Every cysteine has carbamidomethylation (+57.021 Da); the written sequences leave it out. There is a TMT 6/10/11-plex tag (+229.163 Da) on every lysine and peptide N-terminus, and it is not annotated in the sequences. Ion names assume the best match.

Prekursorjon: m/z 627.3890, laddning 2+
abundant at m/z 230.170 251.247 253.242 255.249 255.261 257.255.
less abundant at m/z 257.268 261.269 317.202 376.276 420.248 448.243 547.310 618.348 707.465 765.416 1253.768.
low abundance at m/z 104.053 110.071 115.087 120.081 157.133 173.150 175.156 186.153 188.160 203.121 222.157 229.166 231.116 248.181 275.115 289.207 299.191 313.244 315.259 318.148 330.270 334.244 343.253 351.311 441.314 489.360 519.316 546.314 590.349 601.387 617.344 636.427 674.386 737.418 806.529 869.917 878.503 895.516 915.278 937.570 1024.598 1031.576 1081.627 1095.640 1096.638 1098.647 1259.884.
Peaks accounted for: 376.276 y1+ +K | 489.360 y2+ +L | 636.427 y3+ +F | 707.465 y4+ +A | 806.529 y5+ +V | 937.570 y6+ +M | 317.202 b1+ +S | 448.243 b2+ +M | 547.310 b3+ +V | 618.348 b4+ +A | 765.416 b5+ +F | 878.503 b6+ +L | 289.207 a1+ | 420.248 a2+ | 519.316 a3+ | 590.349 a4+ | 737.418 a5+ | 1253.768 p+ | 104.053 immonium M | 120.081 immonium F | 230.170 tag ion
Peptide candidates: {"SMVAFLK": "99%"}
Modified residues: only the fixed ones | Bonds covered: 6 of 6 | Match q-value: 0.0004 | Organism: Cyprinodon variegatus | Stretches of unproven order: none

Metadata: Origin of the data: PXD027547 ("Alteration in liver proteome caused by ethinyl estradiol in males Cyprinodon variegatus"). Derived from Cyprinodon variegatus. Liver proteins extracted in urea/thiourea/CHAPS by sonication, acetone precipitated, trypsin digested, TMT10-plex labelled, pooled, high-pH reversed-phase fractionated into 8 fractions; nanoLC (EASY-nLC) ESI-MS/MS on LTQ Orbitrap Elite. The sample: run type: fraction series; material: liver; sex: male; TMT mix: 5 ethinyl estradiol 100 ng/L pools and 5 solvent control (DMSO) pools; time: 7 days exposure. Digestion protease: trypsin. Acquired on LTQ Orbitrap Elite.